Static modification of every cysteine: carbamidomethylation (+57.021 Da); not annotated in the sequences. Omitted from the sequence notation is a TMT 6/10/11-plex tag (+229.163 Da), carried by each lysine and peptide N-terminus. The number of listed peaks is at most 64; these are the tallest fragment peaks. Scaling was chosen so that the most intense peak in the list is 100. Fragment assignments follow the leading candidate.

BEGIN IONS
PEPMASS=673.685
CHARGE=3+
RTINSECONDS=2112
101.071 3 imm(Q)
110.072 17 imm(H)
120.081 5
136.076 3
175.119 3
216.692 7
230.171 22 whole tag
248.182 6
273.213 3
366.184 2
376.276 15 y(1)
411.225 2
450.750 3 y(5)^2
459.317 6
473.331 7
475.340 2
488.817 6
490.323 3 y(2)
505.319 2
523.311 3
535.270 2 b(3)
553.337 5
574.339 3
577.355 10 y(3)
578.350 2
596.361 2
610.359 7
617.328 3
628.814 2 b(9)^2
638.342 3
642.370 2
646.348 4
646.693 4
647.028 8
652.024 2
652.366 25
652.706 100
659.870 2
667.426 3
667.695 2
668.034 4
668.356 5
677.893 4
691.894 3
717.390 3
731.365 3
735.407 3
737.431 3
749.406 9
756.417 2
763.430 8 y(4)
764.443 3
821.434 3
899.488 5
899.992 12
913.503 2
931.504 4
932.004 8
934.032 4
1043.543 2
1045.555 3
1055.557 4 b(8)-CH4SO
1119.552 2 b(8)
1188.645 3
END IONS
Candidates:
* M(+15.99)SALEQVDHWSNK (0.99)
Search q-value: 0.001
Protein: Golgin subfamily A member 4 (Golga4, Q5U4E6)
Protein positions: 1470-1482
Organism: Rattus norvegicus
Precursor neutral mass: 2018.033 Da
Order taken from the database: M1-A3, L4-D8

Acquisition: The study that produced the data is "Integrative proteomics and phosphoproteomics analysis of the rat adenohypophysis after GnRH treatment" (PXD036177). The sample was taken from Rattus norvegicus. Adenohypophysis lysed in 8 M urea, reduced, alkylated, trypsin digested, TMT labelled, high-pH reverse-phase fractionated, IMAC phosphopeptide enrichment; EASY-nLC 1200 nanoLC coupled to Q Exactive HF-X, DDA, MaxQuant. Conditions of this sample: material: adenohypophysis; multiplexed conditions: negative control and GnRH (gonadorelin) treated. The digestion used trypsin. Fragmentation type: HCD.